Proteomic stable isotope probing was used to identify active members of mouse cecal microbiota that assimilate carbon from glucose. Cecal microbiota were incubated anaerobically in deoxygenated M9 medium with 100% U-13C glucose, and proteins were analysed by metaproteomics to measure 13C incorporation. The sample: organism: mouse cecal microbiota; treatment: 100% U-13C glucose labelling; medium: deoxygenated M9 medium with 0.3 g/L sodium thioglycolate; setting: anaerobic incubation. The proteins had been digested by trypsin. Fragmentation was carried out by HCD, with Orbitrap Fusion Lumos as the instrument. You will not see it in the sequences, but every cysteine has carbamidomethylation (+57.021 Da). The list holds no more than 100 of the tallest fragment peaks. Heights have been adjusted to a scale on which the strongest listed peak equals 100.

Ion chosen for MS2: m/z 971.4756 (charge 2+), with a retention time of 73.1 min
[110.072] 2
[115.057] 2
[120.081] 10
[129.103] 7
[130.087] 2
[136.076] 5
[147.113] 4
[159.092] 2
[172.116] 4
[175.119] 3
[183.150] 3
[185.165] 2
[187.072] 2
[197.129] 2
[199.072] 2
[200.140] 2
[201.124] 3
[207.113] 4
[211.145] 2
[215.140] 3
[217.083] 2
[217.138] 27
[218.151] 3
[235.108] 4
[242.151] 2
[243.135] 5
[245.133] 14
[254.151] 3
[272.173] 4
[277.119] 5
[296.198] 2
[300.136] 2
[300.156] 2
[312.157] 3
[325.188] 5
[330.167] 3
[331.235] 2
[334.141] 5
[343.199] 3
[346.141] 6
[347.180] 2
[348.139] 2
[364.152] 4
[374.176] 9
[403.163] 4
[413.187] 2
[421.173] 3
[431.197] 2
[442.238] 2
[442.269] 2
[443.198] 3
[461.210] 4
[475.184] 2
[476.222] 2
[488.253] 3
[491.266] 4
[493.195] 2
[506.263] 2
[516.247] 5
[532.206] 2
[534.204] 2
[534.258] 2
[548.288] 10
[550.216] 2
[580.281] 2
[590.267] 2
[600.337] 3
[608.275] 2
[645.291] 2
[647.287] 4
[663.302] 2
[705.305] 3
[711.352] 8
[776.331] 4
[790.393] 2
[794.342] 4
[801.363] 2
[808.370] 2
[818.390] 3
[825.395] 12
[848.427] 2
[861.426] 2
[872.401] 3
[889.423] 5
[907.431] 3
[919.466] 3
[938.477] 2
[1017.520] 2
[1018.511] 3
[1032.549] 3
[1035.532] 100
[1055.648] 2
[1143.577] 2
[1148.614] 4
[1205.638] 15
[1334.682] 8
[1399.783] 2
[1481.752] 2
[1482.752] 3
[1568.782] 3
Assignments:
m/z 147.113: y1
m/z 218.151: y2
m/z 331.235: y3
m/z 491.266: y4
m/z 548.288: y5
m/z 711.352: y6
m/z 825.395: y7
m/z 938.477: y8
m/z 1035.532: y9
m/z 1148.614: y10
m/z 1205.638: y11
m/z 1334.682: y12
m/z 1481.752: y13
m/z 1568.782: y14
m/z 245.133: b2
m/z 374.176: b3
m/z 461.210: b4
m/z 608.275: b5
m/z 794.342: b7
m/z 907.431: b8
m/z 129.103: y1-H2O
m/z 130.087: y1-NH3
m/z 200.140: y2-H2O
m/z 201.124: y2-NH3
m/z 808.370: y7-NH3
m/z 1018.511: y9-NH3
m/z 443.198: b4-H2O
m/z 590.267: b5-H2O
m/z 776.331: b7-H2O
m/z 889.423: b8-H2O
m/z 217.138: a2
m/z 580.281: a5
m/z 183.150: internal IP-CO
m/z 187.072: internal EG
m/z 199.072: internal ES-H2O
m/z 207.113: internal SF-CO
m/z 211.145: internal IP
m/z 215.140: internal LE-CO
m/z 217.083: internal ES
m/z 235.108: internal SF
m/z 243.135: internal LE
m/z 277.119: internal FE
m/z 300.156: internal EGI
m/z 312.157: internal LES-H2O
m/z 325.188: internal PIN
m/z 330.167: internal LES
m/z 334.141: internal FEG
m/z 346.141: internal ESF-H2O
m/z 364.152: internal ESF
m/z 421.173: internal SFEG
m/z 488.253: internal PINY
m/z 493.195: internal ESFE
m/z 705.305: internal PINYGC
m/z 120.081: imm(F)
m/z 136.076: imm(Y)
m/z 1482.752: y13 13C
Leading candidate: MLESFEGIPINYGCLAK (prob. 0.99)
Modifications: only the fixed ones
Error: -0.5 ppm
Intensity explained: 78%
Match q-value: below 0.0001
Neutral mass: 1940.937 Da
Residues whose order the peaks leave open: M1-L2